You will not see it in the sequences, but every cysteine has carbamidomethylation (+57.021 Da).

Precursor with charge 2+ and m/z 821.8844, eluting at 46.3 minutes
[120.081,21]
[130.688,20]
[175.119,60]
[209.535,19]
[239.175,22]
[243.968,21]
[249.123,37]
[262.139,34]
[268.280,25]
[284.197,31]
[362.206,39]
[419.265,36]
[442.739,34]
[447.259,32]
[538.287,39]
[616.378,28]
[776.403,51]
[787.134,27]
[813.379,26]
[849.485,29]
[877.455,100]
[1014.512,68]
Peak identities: 175.119 -> y1 +R | 616.378 -> y6 | 776.403 -> y7 +C | 877.455 -> y8 +T | 1014.512 -> y9 +H | 813.379 -> parent-17^2 | 120.081 -> imm(F)
Match: SGSSFYHTCGGTLIR
Reliability: fairly high
Competing matches: nothing close
PTMs: only the fixed ones
Formula: C70H107N21O23S
Calculated monoisotopic mass: 1641.7569 Da
Precursor mass error: -1.6 ppm
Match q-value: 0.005
Precursor neutral mass: 1641.754 Da

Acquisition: The sample comes from Dicentrarchus labrax. Sample conditions: material: liver; time: 85 days of feeding. The digest was prepared with trypsin. MS used: Q Exactive.